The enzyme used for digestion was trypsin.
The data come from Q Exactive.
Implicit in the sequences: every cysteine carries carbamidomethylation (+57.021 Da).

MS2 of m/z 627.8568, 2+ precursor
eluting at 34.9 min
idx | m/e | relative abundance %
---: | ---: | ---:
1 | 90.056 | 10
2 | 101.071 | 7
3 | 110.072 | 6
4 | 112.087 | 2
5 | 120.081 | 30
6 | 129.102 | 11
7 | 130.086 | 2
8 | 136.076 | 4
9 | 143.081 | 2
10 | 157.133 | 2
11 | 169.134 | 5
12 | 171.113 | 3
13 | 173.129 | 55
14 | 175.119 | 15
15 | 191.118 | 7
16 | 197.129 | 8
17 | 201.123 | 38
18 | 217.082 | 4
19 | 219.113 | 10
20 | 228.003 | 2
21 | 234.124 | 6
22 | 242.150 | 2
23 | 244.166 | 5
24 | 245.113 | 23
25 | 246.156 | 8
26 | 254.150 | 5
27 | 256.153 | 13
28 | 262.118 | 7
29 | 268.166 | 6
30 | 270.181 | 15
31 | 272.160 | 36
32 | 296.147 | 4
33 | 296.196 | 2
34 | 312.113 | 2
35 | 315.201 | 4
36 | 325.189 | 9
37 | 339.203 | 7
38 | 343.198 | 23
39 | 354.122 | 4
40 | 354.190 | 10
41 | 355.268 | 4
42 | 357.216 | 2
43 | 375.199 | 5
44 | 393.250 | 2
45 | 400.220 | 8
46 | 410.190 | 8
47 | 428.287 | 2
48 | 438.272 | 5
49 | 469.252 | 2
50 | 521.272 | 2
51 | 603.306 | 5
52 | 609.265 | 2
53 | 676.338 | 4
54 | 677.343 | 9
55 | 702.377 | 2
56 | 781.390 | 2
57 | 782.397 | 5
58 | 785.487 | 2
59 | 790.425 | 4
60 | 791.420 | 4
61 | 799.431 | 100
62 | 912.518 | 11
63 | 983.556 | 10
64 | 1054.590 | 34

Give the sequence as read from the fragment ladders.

The 2+ precursor ion, m/z 627.8568, has neutral mass 1253.699 Da.

The y ladder begins at 19.018 (water plus a proton) and is read from the C-terminus:
y1 175.119: +156.101 = R
y2 246.156: +71.037 = A
y3 375.199: +129.043 = E
y5 603.306: +228.107 = possibly D + L/I, or E + V, or M + P (order not shown)
y6 702.377: +99.071 = V
y7 799.431: +97.054 = P
y8 912.518: +113.087 = L/I
y9 983.556: +71.038 = A
y10 1054.590: +71.034 = A
From: last y ion; to: whole peptide (MH+); difference: 200.12 = possibly L/I + S, or T + V (order not shown)

b series, N-terminal end first, starting from the mass of a proton (1.007):
b2 201.123: +200.116 = possibly L/I + S, or T + V (order not shown)
b3 272.160: +71.037 = A
b4 343.198: +71.038 = A

Reading, N- to C-terminus: {200.116}AALPV{228.107}EAR (unresolved stretches are given as masses). L is written for L/I.

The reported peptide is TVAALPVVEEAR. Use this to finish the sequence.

200.116: TV, 200.116 by calculation
228.107: VE, 228.111 by calculation
The peptide's calculated mass is 1253.698 Da.

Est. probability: 99%
Peak labels: 112.087 = immonium R-NH3; 143.081 = AA internal; 169.134 = PV-CO internal; 171.113 = VA internal; 173.129 = a(2); 175.119 = y(1); 197.129 = PV internal; 201.123 = b(2); 242.150 = VAA internal; 244.166 = a(3); 246.156 = y(2); 254.150 = b(3)-H2O; 272.160 = b(3); 296.196 = PVV internal; 315.201 = a(4); 325.189 = b(4)-H2O; 343.198 = b(4); 375.199 = y(3); 400.220 = y(7) 2+; 438.272 = b(5)-H2O; 603.306 = y(5); 702.377 = y(6); 799.431 = y(7); 912.518 = y(8); 983.556 = y(9); 1054.590 = y(10)